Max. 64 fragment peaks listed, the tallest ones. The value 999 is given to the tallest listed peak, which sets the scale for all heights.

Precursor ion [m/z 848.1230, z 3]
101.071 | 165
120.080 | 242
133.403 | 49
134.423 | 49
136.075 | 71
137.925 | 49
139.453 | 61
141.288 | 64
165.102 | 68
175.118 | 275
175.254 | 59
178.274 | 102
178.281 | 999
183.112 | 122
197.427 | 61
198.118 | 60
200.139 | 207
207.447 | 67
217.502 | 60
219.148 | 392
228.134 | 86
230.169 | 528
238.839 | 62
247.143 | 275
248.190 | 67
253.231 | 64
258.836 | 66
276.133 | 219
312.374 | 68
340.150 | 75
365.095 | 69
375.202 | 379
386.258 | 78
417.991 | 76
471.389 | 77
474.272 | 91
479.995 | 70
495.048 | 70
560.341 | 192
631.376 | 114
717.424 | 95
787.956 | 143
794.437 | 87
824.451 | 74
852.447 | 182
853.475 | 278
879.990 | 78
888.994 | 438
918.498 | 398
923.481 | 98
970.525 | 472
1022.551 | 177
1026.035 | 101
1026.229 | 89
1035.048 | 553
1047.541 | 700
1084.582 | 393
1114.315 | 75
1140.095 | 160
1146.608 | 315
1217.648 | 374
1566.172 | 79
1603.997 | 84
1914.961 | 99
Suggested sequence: VFQVEYAMK[TMT6plex]AVENSSTAIGIR
How sure: 0.99
Mods: a TMT 6/10/11-plex tag on K9; Molecular formula: C110[13C]4H185N28[15N]O34S; Calculated mass: 2541.3464 Da; Precursor error: +0.3 ppm; Matched intensity: 67%; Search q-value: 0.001; Source protein: Proteasome subunit alpha type (PSMA3, A0A8C0R9W7); Protein positions: 21-41; Measured neutral mass: 2541.347 Da; Order not shown by the fragments: V1-F2, N13-S14, S15-I20
Peak labels: y10 (1047.54) | y17^2+ (1035.05) | whole tag (230.17) | y16^2+ (970.53) | y15^2+ (888.99) | y9 (918.50) | y18^2+ (1084.58) | a2 (219.15) | b3 (375.20) | y12 (1217.65) | y11 (1146.61) | y14^2+ (853.48) | y1 (175.12) | b2 (247.14) | F immonium (120.08) | int FQ (276.13) | int QV-28 (200.14) | int AMK[TMT6plex] (560.34) | Q immonium (101.07) | y19-17^2+ (1140.10) | y13^2+ (787.96) | int AMK[TMT6plex]A (631.38) | y17-18^2+ (1026.04) | y7 (717.42) | b4 (474.27) | int QV (228.13) | y15-18^2+ (879.99) | Y immonium (136.08)

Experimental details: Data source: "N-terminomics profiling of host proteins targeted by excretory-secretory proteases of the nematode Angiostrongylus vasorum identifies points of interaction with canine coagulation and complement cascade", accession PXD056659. The study's record names Canis lupus familiaris and Angiostrongylus vasorum. The study asks which canine blood proteins are cleaved by excretory/secretory proteins (ESP, containing proteases) of the nematode Angiostrongylus vasorum. Plasma and serum from 5 healthy dogs were incubated with ESP or PBS. N-terminal peptides were enriched by TAILS with TMT10plex labelling, so each run holds all 10 samples of one material, injected in technical triplicate. ProteoMiner enrichment, reduction/alkylation, TMT10plex N-terminal labelling, pooling, trypsin digestion, HPG-ALD polymer negative selection (TAILS), C18 cleanup; nanoLC C18 Orbitrap Fusion Lumos DDA, HCD, positive mode. Sample conditions: material: plasma (citrate); health: healthy; tmt channels: Angiostrongylus vasorum ESP-treated and PBS control, 5 dogs each; extract: post-polymer N-terminal peptides (TAILS). The protease used was trypsin. Instrument: Orbitrap Fusion Lumos (fragmentation by HCD).